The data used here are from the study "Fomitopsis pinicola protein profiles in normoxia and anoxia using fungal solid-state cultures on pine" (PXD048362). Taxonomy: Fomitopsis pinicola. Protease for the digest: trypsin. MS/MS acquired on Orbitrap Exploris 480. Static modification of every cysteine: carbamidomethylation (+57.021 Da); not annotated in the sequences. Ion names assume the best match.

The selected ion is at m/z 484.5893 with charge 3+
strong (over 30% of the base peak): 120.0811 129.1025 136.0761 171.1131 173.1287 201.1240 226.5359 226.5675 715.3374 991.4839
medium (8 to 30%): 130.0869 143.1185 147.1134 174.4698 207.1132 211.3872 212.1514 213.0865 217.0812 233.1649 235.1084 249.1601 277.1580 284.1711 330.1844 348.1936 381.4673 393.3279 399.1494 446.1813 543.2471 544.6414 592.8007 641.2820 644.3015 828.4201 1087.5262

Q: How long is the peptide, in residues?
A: The peptide has 13 residues.

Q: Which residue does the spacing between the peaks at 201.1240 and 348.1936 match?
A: Gap 147.0696: phenylalanine (F), residue mass 147.0684.

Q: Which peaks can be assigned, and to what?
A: y1 at 147.11; y5 at 543.25; y6 at 644.30; y7 at 715.34; y8 at 828.42; y9 at 991.48; b2 at 201.12; b3 at 348.19; y1-H2O at 129.10; y1-NH3 at 130.09; y4-NH3^2+ at 235.11; b3-H2O at 330.18; a2 at 173.13; imm(F) at 120.08; imm(Y) at 136.08

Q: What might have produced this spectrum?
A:
1. LSFLYLATGSHDK [99%]

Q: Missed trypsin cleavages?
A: None present.

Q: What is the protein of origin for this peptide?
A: Coatomer subunit alpha (FOMPIDRAFT_102011, S8DVA8, Fomitopsis schrenkii), residues 702 to 714.

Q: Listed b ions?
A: b2 and b3.

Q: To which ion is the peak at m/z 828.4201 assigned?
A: Peak at m/z 828.4201, assigned y8: the last 8 residues (LATGSHDK), charge 1+.